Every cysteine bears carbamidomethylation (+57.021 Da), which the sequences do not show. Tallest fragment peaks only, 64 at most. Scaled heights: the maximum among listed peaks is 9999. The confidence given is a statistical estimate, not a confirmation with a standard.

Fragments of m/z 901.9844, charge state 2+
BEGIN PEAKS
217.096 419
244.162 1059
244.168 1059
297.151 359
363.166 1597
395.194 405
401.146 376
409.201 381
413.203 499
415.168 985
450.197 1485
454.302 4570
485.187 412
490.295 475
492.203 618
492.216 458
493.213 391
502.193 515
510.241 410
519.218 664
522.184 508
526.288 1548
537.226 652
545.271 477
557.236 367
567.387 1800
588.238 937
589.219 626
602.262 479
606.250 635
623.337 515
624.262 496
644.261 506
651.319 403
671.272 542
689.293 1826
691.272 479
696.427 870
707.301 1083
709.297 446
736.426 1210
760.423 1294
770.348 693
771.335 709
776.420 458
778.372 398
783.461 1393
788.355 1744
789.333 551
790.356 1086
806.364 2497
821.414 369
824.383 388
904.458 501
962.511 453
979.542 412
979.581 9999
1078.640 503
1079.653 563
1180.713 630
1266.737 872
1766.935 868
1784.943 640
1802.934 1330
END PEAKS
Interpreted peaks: 244.17 = y2, 363.17 = b3, 413.20 = int. PVSE, 450.20 = b4, 454.30 = y4, 490.30 = y9²⁺, 519.22 = b5-H2O, 526.29 = int. PVSEL, 537.23 = b5, 567.39 = y5, 606.25 = b6-H2O, 623.34 = int. PVSELP, 624.26 = b6, 696.43 = y6, 707.30 = b7-H2O, 783.46 = y7, 806.36 = b8-H2O, 824.38 = b8, 979.58 = y9, 1078.64 = y10, 1266.74 = y12
Suggested sequence: TNFSSSTVPVSELPLPK
How sure: 99%
Lower-ranked matches: none found
Modifications: none
Chemical formula: C81H131N19O27
Theoretical neutral mass: 1801.9462 Da
Precursor error: +4.5 ppm
Bond coverage: 11 of 16
Protein: Uncharacterized protein C18B11.03c (SPAC18B11.03c, Q09710)
Taxon: Schizosaccharomyces pombe
Measured neutral mass: 1801.954 Da
Order not fixed by the main ion series: T1-F3, P9-V10, P14-L15, P16-K17

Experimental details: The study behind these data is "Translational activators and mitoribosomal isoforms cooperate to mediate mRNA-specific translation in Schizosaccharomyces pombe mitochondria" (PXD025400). The sample was obtained from Schizosaccharomyces pombe 927. The digest was prepared with trypsin. Instrument | timsTOF Pro.